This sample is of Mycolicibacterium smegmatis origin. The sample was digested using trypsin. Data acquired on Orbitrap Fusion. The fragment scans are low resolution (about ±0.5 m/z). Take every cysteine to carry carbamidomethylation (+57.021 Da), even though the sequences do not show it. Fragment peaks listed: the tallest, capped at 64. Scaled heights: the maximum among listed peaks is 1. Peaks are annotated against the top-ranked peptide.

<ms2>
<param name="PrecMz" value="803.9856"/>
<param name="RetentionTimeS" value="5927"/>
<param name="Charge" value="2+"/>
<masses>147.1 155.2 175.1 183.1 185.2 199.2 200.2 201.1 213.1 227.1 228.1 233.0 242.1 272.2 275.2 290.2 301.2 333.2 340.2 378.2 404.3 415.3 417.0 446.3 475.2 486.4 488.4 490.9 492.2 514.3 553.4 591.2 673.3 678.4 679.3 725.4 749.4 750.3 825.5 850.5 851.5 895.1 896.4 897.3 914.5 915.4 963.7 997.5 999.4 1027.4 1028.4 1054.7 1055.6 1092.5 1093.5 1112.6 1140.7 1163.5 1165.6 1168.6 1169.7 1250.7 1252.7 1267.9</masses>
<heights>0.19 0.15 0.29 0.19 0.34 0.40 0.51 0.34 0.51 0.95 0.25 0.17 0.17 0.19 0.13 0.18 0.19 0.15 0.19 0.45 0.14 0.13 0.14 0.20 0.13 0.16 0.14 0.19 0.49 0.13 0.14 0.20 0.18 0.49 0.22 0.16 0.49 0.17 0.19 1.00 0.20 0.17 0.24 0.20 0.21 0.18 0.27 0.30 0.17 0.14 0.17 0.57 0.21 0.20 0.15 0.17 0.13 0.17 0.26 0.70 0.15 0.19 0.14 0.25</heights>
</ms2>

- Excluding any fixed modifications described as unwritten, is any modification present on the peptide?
  No modification to report.

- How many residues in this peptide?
  It has 15 residues.

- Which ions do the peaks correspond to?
  175.1	y1
199.2	a2
227.1	b2
333.2	y3
340.2	b3
446.3	y4
553.4	b5
673.3	y6
997.5	y9
1054.7	y10
1055.6	y10 iso1
1168.6	y11
1169.7	y11 iso1
1250.7	y12-NH3
1267.9	y12

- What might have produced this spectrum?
  LLLVNGPNLNLLGTR, 99%

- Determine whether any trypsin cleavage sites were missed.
  It has none.

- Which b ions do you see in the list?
  b2, b3 and b5.

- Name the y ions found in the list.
  y1, y3, y4, y6, y9, y10, y11 and y12.

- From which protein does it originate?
  3-dehydroquinate dehydratase (aroQ, A0QTQ0), residues 6 to 20.